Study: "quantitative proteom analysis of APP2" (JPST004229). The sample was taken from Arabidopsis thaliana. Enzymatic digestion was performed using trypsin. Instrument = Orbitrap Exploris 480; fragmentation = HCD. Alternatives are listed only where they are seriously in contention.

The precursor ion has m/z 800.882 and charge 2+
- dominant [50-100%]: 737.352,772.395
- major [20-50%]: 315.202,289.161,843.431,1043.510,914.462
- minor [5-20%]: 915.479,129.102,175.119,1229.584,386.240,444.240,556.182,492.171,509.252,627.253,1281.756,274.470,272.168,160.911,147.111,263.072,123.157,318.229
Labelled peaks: 175.119 -> y1; 289.161 -> y2; 772.395 -> y7; 843.431 -> y8; 914.462 -> y9; 1043.510 -> y10; 1229.584 -> y12
Suggested sequence: IGSNGEEAAPAVTDNR
Match confidence: strong
Mods: none | Molecular formula: C64H105N21O27 | Cleavages seen: 7 of 15 | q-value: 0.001 | Species: Arabidopsis thaliana | Order not fixed by the main ion series: I1-N4, G5-E6, P10-D14